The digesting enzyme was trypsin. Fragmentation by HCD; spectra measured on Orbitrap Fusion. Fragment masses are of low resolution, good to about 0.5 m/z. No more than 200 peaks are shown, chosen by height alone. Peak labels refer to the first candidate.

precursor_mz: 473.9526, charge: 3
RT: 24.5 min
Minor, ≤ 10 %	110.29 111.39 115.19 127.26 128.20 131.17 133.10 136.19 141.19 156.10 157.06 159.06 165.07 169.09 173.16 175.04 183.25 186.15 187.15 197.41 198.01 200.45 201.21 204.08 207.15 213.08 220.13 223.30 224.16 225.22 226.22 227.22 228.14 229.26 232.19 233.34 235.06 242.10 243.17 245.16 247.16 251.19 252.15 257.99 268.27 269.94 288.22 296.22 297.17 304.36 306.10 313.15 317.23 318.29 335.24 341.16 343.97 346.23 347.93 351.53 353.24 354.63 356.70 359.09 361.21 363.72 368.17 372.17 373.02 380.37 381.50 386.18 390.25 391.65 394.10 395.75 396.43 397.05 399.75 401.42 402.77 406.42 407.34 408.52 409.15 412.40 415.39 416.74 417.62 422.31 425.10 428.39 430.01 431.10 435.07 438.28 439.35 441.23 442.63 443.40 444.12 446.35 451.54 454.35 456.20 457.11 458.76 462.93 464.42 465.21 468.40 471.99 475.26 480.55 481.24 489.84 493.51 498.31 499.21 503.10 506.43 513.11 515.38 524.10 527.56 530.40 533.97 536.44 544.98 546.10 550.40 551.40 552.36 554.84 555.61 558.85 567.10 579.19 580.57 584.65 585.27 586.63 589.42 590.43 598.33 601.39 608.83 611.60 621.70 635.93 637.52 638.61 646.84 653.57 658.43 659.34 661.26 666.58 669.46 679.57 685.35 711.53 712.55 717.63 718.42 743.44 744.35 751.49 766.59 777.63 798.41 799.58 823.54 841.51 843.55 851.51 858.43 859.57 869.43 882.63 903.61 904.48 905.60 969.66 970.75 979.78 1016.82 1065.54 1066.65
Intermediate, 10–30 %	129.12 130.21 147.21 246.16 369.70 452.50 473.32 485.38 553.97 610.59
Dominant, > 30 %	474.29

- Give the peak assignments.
  y1 +K at 147.21; y2 +G at 204.08; y3 +I at 317.23; y5 +VV at 515.38; y7 +PG at 669.46; y9 +GR at 882.63; y10 +S at 969.66; y10++ at 485.38; y11++ +H at 553.97; y11+++ at 369.70; y12++ +I at 610.59; y13++ +T at 661.26; b2 +VT at 201.21; b4++ +IH at 226.22; b7 +SGR at 751.49; b8++ +P at 425.10; b10++ +GV at 503.10; b11++ +V at 552.36; b13++ +IG at 637.52; y1-H2O at 129.12; b3-H2O at 296.22; a2 at 173.16; immonium H at 110.29; y10 iso1 at 970.75

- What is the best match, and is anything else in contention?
  - VTIHSGRPGVVIGK | 99%

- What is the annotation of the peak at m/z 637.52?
  The ion observed at m/z 637.52 is b13++. It represents the first 13 residues (VTIHSGRPGVVIG), charge 2+.